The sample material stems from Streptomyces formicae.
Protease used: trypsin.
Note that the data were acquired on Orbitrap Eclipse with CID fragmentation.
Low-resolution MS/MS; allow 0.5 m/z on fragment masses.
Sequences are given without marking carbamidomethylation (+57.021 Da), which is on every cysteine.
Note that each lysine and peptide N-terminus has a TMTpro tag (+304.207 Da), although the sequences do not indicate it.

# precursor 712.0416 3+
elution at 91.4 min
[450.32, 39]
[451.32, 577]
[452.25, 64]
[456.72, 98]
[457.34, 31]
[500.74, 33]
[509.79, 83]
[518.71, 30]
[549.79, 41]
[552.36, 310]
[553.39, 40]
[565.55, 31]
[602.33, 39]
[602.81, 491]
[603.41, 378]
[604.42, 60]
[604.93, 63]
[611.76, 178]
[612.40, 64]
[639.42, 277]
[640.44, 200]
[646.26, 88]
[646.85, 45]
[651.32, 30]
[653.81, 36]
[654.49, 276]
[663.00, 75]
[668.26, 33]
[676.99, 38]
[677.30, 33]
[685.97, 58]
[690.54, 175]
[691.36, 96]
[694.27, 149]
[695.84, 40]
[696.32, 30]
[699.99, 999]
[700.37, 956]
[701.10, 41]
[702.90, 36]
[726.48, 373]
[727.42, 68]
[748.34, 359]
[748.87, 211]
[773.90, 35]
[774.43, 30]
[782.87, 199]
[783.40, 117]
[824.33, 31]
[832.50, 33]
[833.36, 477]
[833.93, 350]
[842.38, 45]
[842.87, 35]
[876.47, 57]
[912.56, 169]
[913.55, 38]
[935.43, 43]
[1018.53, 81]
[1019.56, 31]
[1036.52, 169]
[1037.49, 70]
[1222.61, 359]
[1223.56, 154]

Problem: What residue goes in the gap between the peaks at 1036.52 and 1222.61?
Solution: The difference is 186.09, which corresponds to tryptophan (W), residue mass 186.08.

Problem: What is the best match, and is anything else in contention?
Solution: EVWDTTWWSSTK [high]

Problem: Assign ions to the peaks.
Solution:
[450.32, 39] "unknown"
[451.32, 577] "y1"
[452.25, 64] "y1 iso1"
[456.72, 98] "y5 2+"
[457.34, 31] "unknown"
[500.74, 33] "unknown"
[509.79, 83] "b6-H2O 2+"
[518.71, 30] "unknown"
[549.79, 41] "y6 2+"
[552.36, 310] "y2"
[553.39, 40] "y2 iso1"
[565.55, 31] "unknown"
[602.33, 39] "unknown"
[602.81, 491] "b7-H2O 2+"
[603.41, 378] "unknown"
[604.42, 60] "unknown"
[604.93, 63] "unknown"
[611.76, 178] "b7 2+"
[612.40, 64] "unknown"
[639.42, 277] "y3"
[640.44, 200] "unknown"
[646.26, 88] "unknown"
[646.85, 45] "unknown"
[651.32, 30] "unknown"
[653.81, 36] "unknown"
[654.49, 276] "unknown"
[663.00, 75] "unknown"
[668.26, 33] "unknown"
[676.99, 38] "unknown"
[677.30, 33] "unknown"
[685.97, 58] "unknown"
[690.54, 175] "unknown"
[691.36, 96] "unknown"
[694.27, 149] "unknown"
[695.84, 40] "b8-H2O 2+"
[696.32, 30] "unknown"
[699.99, 999] "unknown"
[700.37, 956] "unknown"
[701.10, 41] "unknown"
[702.90, 36] "unknown"
[726.48, 373] "y4"
[727.42, 68] "y4 iso1"
[748.34, 359] "b9 2+"
[748.87, 211] "unknown"
[773.90, 35] "unknown"
[774.43, 30] "unknown"
[782.87, 199] "b10-H2O 2+"
[783.40, 117] "unknown"
[824.33, 31] "unknown"
[832.50, 33] "unknown"
[833.36, 477] "b11-H2O 2+"
[833.93, 350] "unknown"
[842.38, 45] "unknown"
[842.87, 35] "unknown"
[876.47, 57] "unknown"
[912.56, 169] "y5"
[913.55, 38] "y5 iso1"
[935.43, 43] "b5"
[1018.53, 81] "b6-H2O"
[1019.56, 31] "b6-H2O iso1"
[1036.52, 169] "b6"
[1037.49, 70] "b6 iso1"
[1222.61, 359] "b7"
[1223.56, 154] "b7 iso1"

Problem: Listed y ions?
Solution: y1, y2, y3, y4, y5 and y6.

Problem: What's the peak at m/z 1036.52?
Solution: That's b6 at m/z 1036.52, in other words the first 6 residues (EVWDTT), charge 1+.

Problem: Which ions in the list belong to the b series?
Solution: b5, b6, b7 and b9.